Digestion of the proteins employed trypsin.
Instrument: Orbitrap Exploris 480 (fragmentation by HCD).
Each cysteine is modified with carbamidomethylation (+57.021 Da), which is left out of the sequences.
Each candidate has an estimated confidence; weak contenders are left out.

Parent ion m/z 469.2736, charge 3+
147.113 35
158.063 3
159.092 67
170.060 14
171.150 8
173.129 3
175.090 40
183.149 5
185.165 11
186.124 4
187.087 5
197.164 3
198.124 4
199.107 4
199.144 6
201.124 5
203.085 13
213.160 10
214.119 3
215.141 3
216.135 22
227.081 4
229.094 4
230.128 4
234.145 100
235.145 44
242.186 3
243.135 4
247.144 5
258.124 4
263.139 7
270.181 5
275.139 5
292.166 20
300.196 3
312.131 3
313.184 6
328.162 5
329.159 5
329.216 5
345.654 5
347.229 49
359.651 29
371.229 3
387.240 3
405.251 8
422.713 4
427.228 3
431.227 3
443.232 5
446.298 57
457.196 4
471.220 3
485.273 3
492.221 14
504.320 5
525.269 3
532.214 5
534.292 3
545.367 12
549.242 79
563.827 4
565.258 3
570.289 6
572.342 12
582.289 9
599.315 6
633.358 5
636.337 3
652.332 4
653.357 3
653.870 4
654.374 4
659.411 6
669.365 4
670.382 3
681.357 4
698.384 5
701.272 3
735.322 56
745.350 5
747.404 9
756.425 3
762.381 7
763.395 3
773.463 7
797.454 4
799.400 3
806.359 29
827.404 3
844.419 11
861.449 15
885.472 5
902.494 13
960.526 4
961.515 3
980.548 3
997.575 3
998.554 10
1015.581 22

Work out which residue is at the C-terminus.
Lysine, written K.

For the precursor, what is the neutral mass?
1404.799 Da [(m/z − 1.00728) × 3].

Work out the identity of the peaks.
147.113 → y1
234.145 → y2
347.229 → y3
446.298 → y4
545.367 → y5
659.411 → y6
902.494 → y8
1015.581 → y9
572.342 → y10^2
653.870 → y11^2
263.139 → b2
504.320 → b4
633.358 → b5
747.404 → b6
861.449 → b7
431.227 → b7^2
960.526 → b8
216.135 → y2-H2O
329.216 → y3-H2O
215.141 → y4-NH3^2
756.425 → y7-NH3
885.472 → y8-NH3
997.575 → y9-H2O
998.554 → y9-NH3
563.827 → y10-NH3^2
844.419 → b7-NH3
422.713 → b7-NH3^2
235.145 → a2
171.150 → internal-VV-CO
173.129 → internal-LS-CO
185.165 → internal-VL-CO
186.124 → internal-NV-CO
199.144 → internal-VV
201.124 → internal-LS
213.160 → internal-VL
214.119 → internal-NV
229.094 → internal-NN
242.186 → internal-KL
243.135 → internal-LE
292.166 → internal-YK
328.162 → internal-NNV
371.229 → internal-KLE
405.251 → internal-YKL
427.228 → internal-NNVV
471.220 → internal-LENN
485.273 → internal-KLEN
534.292 → internal-YKLE
654.374 → y11^2 iso1

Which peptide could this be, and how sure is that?
VYKLENNVVLSK, probability 0.99

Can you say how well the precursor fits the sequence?
The calculated m/z comes out at 469.2732, for an error of +0.9 ppm.

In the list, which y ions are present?
y1, y2, y3, y4, y5, y6, y8, y9, y10 and y11.

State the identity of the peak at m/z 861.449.
The ion observed at m/z 861.449 is b7. It represents the first 7 residues (VYKLENN), charge 1+.